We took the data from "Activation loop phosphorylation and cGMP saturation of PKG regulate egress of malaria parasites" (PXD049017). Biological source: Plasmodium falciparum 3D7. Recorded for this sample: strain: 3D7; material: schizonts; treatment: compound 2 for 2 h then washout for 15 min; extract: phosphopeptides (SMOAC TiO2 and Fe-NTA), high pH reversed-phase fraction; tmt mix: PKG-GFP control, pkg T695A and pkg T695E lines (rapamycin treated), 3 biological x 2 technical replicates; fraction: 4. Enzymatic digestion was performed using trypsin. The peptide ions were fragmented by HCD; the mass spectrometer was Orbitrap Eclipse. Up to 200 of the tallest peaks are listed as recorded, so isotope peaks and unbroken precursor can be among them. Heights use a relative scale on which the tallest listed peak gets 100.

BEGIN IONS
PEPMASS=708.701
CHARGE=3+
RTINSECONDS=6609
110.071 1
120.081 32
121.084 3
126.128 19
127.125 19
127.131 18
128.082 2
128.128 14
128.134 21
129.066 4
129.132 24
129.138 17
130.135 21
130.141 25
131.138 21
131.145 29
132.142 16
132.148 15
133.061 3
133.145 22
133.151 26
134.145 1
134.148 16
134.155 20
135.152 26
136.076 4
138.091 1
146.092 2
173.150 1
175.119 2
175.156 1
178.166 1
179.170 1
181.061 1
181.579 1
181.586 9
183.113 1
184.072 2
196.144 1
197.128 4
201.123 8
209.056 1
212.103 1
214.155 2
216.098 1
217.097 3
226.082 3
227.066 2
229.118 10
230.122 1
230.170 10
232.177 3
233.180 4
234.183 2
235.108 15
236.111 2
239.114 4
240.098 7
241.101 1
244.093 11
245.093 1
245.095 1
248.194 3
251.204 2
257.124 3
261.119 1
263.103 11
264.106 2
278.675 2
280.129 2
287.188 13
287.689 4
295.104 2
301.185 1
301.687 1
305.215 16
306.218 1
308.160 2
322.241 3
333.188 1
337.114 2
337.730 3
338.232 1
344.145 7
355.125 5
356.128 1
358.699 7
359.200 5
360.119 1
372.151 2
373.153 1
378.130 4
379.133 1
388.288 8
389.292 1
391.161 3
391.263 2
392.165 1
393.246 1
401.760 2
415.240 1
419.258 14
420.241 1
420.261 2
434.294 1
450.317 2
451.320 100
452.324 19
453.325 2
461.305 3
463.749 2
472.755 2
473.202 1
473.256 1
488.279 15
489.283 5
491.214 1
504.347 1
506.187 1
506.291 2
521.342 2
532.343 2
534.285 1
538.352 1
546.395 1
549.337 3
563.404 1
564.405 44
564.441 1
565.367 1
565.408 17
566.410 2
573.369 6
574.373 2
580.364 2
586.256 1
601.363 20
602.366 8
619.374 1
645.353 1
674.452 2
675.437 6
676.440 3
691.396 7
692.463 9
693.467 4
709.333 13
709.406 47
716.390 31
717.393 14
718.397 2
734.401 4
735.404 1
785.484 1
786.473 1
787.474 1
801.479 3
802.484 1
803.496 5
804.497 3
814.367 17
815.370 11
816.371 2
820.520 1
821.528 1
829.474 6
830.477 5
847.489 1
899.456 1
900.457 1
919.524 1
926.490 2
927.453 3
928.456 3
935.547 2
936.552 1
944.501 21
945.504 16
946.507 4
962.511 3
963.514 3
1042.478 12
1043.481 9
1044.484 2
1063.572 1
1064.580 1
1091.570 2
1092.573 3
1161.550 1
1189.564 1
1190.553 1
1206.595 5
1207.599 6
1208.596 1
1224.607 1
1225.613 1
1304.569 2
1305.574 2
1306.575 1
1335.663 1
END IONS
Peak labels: 451.32 -> y1 +K(+304.21), 564.41 -> y2 +I, 692.46 -> y3 +Q, 820.52 -> y4 +Q, 935.55 -> y5 +D, 419.26 -> b1 +(+304.21)-N, 586.26 -> b2 +S(+79.97), 814.37 -> b4 +ID, 927.45 -> b5 +L, 1042.48 -> b6 +D, 1304.57 -> b8 +FD, 434.29 -> y1-NH3, 546.40 -> y2-H2O, 674.45 -> y3-H2O, 675.44 -> y3-NH3, 803.50 -> y4-NH3, 488.28 -> b2-H3PO4, 601.36 -> b3-H3PO4, 716.39 -> b4-H3PO4, 829.47 -> b5-H3PO4, 944.50 -> b6-H3PO4, 1091.57 -> b7-H3PO4, 1206.60 -> b8-H3PO4, 391.26 -> a1, 899.46 -> a5, 201.12 -> int ID-CO, 216.10 -> int DQ-CO, 229.12 -> int ID, 235.11 -> int DF-CO, 244.09 -> int DQ, 257.12 -> int QQ, 263.10 -> int DF, 344.15 -> int DLD, 372.15 -> int DQQ, 378.13 -> int DFD, 391.16 -> int FDQ, 491.21 -> int DLDF, 506.19 -> int DFDQ, 120.08 -> imm F, 305.22 -> whole tag, 126.13 -> reporter ion, 127.13 -> reporter ion, 127.13 -> reporter ion, 128.13 -> reporter ion, 128.13 -> reporter ion, 129.13 -> reporter ion, 129.14 -> reporter ion, 130.14 -> reporter ion, 130.14 -> reporter ion, 131.14 -> reporter ion, 131.15 -> reporter ion, 132.14 -> reporter ion, 132.15 -> reporter ion, 133.15 -> reporter ion, 133.15 -> reporter ion, 134.15 -> reporter ion, 134.15 -> reporter ion, 134.16 -> reporter ion, 135.15 -> reporter ion, 121.08 -> imm F isotope, 230.12 -> int ID isotope, 236.11 -> int DF-CO isotope, 245.09 -> int DQ isotope, 245.10 -> int DQ isotope, 264.11 -> int DF isotope, 306.22 -> whole tag isotope, 373.15 -> int DQQ isotope, 379.13 -> int DFD isotope, 392.17 -> int FDQ isotope, 420.26 -> b1 isotope, 452.32 -> y1 isotope, 453.33 -> y1 2nd isotope, 489.28 -> b2-H3PO4 isotope, 565.41 -> y2 isotope, 566.41 -> y2 2nd isotope, 602.37 -> b3-H3PO4 isotope, 676.44 -> y3-NH3 isotope, 693.47 -> y3 isotope, 717.39 -> b4-H3PO4 isotope, 718.40 -> b4-H3PO4 2nd isotope, 804.50 -> y4-NH3 isotope, 815.37 -> b4 isotope, 816.37 -> b4 2nd isotope, 821.53 -> y4 isotope, 830.48 -> b5-H3PO4 isotope, 900.46 -> a5 isotope, 928.46 -> b5 isotope, 936.55 -> y5 isotope, 945.50 -> b6-H3PO4 isotope, 946.51 -> b6-H3PO4 2nd isotope, 1043.48 -> b6 isotope, 1044.48 -> b6 2nd isotope, 1207.60 -> b8-H3PO4 isotope, 1208.60 -> b8-H3PO4 2nd isotope, 1305.57 -> b8 isotope, 1306.58 -> b8 2nd isotope
Best match: (+304.21)-NS(+79.97)IDLDFDQQIK(+304.21)
Confidence: 99%
Modifications: a TMTpro tag on the N-terminus, phosphorylation on S2 and a TMTpro tag on K12
Monoisotopic mass: 2123.0797 Da
Explained intensity: 77%
Cleavages seen: 10 of 11
Organism: Plasmodium falciparum